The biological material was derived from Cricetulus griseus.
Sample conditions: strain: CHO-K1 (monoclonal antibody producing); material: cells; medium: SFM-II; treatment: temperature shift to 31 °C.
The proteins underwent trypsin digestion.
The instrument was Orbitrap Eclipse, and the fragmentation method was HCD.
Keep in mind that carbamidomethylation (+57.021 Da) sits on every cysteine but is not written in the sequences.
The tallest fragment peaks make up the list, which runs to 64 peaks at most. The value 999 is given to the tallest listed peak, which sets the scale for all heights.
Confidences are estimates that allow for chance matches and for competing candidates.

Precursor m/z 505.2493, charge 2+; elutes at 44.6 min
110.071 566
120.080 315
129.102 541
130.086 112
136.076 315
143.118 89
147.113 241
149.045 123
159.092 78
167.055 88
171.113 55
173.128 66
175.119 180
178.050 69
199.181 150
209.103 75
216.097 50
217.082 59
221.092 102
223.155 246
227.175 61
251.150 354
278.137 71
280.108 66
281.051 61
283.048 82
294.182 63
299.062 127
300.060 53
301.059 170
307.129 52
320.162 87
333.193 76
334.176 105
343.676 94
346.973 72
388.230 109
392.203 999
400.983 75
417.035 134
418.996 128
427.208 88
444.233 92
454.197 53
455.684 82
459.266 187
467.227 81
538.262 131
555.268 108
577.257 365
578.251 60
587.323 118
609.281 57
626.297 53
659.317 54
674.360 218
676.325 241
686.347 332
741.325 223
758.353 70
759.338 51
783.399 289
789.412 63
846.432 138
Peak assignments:
mz,ion
175.119,y1 +R
577.257,y5
676.325,y6 +V
789.412,y7 +L
846.432,y8 +G
221.092,b2 +YG
334.176,b3 +L
136.076,imm Y
Proposed peptide: YGLVSEEGR
Probability: 0.99
Elemental formula: C43H68N12O16
Calculated mass: 1008.4876 Da
Share of listed intensity explained: 16%
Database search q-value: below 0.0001
Order not fixed by the main ion series: S5-G8